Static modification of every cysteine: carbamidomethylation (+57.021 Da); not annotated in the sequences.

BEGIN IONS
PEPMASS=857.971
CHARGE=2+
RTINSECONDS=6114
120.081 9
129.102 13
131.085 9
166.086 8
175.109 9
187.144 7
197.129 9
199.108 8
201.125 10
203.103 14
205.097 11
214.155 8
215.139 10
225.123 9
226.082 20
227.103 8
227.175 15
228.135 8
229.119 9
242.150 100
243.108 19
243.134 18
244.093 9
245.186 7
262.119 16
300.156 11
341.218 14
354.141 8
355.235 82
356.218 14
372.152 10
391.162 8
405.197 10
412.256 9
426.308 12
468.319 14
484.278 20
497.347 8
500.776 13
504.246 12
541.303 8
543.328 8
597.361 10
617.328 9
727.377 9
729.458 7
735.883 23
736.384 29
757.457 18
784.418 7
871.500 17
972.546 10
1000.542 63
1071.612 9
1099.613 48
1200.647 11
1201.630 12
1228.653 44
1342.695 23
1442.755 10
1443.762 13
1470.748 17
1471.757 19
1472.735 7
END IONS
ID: TTIARTINEVENQIL
Posterior probability: 99%
Not ruled out: none
Theoretical neutral mass: 1713.9261 Da
Fragment ions:
175.109	a2
203.103	b2
227.175	y2-H2O
245.186	y2
354.141	ENQ-H2O internal
355.235	y3-H2O
356.218	y3-NH3
372.152	ENQ internal
500.776	b9++
541.303	b10-H2O++
543.328	b5
729.458	a7
735.883	b13++
736.384	b13++ M+1
757.457	b7
871.500	b8
972.546	a9
1000.542	b9
1071.612	a10
1099.613	b10
1228.653	b11
1342.695	b12
1442.755	a13
1443.762	a13 M+1
1470.748	b13
1471.757	b13 M+1

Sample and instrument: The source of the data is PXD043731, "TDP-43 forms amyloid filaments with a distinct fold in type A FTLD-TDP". The sample analysed here came from Homo sapiens. Protease: chymotrypsin. Which instrument and fragmentation? Orbitrap Eclipse and HCD.